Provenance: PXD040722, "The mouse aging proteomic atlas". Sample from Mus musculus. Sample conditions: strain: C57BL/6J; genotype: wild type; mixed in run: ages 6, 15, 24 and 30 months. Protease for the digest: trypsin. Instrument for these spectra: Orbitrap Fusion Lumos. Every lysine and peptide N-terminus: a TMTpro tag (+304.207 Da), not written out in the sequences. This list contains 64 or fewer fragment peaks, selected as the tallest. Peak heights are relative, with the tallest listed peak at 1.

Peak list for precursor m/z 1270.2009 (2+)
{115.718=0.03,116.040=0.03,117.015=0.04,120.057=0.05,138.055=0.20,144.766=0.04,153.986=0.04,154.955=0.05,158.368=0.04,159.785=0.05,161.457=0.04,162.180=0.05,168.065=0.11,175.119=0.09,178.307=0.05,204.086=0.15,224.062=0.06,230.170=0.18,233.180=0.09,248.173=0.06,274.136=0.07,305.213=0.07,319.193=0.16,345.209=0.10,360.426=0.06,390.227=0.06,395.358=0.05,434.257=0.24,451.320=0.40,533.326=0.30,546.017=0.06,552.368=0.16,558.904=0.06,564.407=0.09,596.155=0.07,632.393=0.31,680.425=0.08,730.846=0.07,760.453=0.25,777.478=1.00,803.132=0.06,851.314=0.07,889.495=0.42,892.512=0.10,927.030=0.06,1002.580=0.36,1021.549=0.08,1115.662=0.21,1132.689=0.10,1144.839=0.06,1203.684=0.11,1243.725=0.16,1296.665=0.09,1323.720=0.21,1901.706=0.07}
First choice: EVVQEILQFQEDPQTK
Match confidence: 0.99
Formula: C101[13C]14H185N23[15N]4O36
Theoretical neutral mass: 2538.3827 Da
Error: +1.8 ppm
Matched intensity: 58%
Backbone bonds with an ion: 14 of 15
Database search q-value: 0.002
From protein: Periplakin (Ppl, Q9R269)
Location: 1288-1303
Species: Mus musculus
Observed mass: 2538.387 Da
Order taken from the database: F9-Q10
Assigned peaks: y1 at 451.320, y2 at 552.368, y3 at 680.425, y4 at 777.478, y5 at 892.512, y6 at 1021.549, y8 at 1296.665, b1 at 434.257, b2 at 533.326, b3 at 632.393, b4 at 760.453, b5 at 889.495, b6 at 1002.580, b7 at 1115.662, b8 at 1243.725, intact tag at 305.213